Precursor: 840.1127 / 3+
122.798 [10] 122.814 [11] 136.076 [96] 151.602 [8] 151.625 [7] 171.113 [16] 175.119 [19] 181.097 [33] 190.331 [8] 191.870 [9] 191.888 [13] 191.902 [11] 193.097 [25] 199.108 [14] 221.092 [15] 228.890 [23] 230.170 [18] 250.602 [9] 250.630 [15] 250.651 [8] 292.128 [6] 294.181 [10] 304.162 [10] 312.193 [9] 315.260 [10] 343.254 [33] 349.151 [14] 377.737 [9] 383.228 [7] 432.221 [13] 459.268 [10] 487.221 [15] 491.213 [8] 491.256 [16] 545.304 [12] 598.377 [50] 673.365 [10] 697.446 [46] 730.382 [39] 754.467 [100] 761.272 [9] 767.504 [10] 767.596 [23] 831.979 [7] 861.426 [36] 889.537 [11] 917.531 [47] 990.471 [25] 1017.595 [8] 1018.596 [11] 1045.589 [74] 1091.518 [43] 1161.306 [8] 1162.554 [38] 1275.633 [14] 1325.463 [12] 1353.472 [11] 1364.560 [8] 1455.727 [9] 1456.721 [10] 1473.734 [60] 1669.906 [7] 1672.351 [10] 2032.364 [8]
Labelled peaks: 175.12 = y_1 +R, 304.16 = y_2 +E, 432.22 = y_3 +Q, 545.30 = y_4 +L, 673.37 = y_5 +Q, 730.38 = y_6 +G, 861.43 = y_7 +M, 990.47 = y_8 +E, 1091.52 = y_9 +T, 1162.55 = y_10 +A, 1275.63 = y_11 +L, 1473.73 = y_13 +PT, 343.25 = b_1 +(+229.16)-I, 598.38 = b_4 +PSA, 697.45 = b_5 +V, 754.47 = b_6 +G, 917.53 = b_7 +Y, 1045.59 = b_8 +Q, 487.22 = y_8-NH3^2+, 1455.73 = y_13-H2O, 1456.72 = y_13-NH3, 315.26 = a_1, 889.54 = a_7, 1017.60 = a_8, 171.11 = internal-AV, 181.10 = internal-PT-H2O, 193.10 = internal-GY-CO, 199.11 = internal-PT, 221.09 = internal-GY, 292.13 = internal-YQ, 294.18 = internal-PTL-H2O, 312.19 = internal-PTL, 349.15 = internal-GYQ, 383.23 = internal-PTLA, 136.08 = immonium Y, 230.17 = cleaved tag
Best hit: (+229.16)-IPSAVGYQPTLATEMGQLQER (confidence 99%)
Formula: C107[13C]4H181N28[15N]O35S
Monoisotopic mass: 2517.3100 Da
Mass error: +2.5 ppm
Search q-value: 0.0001
Protein's organism: Lacticaseibacillus rhamnosus

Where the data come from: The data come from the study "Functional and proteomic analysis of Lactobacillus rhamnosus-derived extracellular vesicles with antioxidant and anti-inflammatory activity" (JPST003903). Taxonomy: Lacticaseibacillus rhamnosus. Conditions of this sample: strain: BS-Pro-8 (KCTC 15876BP); material: bacterial vesicles (extracellular vesicles and cell-derived vesicles, pooled); method: TMT 6-plex, nano-LC C18, Orbitrap Exploris 480; tmt channels: extracellular vesicles and cell-derived vesicles. Proteolysis: trypsin. Fragment ions were generated by HCD.